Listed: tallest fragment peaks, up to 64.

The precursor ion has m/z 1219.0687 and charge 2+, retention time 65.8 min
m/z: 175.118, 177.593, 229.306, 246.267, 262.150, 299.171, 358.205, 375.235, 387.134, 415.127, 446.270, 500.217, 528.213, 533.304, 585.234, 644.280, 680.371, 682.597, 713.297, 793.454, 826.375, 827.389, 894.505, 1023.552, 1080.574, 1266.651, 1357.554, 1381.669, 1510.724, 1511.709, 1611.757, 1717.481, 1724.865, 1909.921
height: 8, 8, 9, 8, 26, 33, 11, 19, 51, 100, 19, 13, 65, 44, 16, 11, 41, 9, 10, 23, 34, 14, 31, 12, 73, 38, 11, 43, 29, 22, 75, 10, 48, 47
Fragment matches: y1 +R (175.118); y2 +S (262.150); y3 +L (375.235); y4 +A (446.270); y5 +S (533.304); y6 +F (680.371); y7 +L (793.454); y8 +T (894.505); y9 +E (1023.552); y10 +G (1080.574); y11 +W (1266.651); y12 +D (1381.669); y13 +E (1510.724); y14 +T (1611.757); y15 +L (1724.865); y17 +GQ (1909.921); b4 (415.127); b5 +I (528.213); b6 +G (585.234); b7 +Q (713.297); b8 +L (826.375); b12 (1357.554); y3-NH3 (358.205); a4 (387.134); a5 (500.217); int IGQ (299.171)
Proposed peptide: C(+39.99)DGVIGQLTEDWGETLFSALSR
Posterior probability: 0.70
Other possibilities: something unlisted - 0.30
Precursor neutral mass: 2436.123 Da

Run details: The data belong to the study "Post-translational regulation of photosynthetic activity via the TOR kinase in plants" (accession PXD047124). The analysed material came from Nicotiana benthamiana. Recorded for this sample: material: leaf; treatment: biotin labelling; time: 2 h; extract: streptavidin enrichment of biotinylated proteins. Peptides were produced with trypsin as the protease. Tandem mass spectra were obtained on Q Exactive by means of HCD fragmentation.